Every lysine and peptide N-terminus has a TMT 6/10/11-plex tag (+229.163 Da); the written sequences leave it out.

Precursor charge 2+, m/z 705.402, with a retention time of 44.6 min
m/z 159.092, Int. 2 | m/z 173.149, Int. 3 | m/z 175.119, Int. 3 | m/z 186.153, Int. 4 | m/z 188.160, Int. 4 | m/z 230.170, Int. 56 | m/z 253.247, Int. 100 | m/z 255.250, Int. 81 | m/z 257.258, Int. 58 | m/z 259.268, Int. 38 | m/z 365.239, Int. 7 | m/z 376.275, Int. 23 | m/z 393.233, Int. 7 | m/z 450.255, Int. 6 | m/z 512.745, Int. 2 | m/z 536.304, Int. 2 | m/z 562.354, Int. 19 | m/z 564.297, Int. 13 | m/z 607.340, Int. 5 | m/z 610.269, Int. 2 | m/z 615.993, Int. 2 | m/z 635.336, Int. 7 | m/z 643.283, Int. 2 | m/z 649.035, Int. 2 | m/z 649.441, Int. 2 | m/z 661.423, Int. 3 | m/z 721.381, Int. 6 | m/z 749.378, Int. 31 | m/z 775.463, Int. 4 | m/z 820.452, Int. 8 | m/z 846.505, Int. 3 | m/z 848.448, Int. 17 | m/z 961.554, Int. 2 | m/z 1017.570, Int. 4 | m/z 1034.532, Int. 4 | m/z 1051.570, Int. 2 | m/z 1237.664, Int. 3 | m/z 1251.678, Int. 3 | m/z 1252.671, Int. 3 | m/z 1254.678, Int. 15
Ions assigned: y1 +K (376.275), y2 +W (562.354), y3 +V (661.423), y4 +N (775.463), y5 +A (846.505), y7 +GN (1017.570), b1 +Y (393.233), b2 +G (450.255), b3 +N (564.297), b4 +A (635.336), b5 +N (749.378), b6 +V (848.448), b7 +W (1034.532), a1 (365.239), a3 (536.304), a4 (607.340), a5 (721.381), a6 (820.452), Imm-W (159.092), tag ion (230.170)
Top candidate: YGNANVWK
Estimated confidence: 99%
Close rivals: n/a
Modified residues: only the fixed ones; Chemical formula: C60[13C]8H102N14[15N]2O16; Explained intensity: 40%

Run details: organism=Lathyrus oleraceus subsp. oleraceus. Experimental condition: material: seed protein isolate. For digestion, trypsin was used. MS/MS acquired on Q Exactive.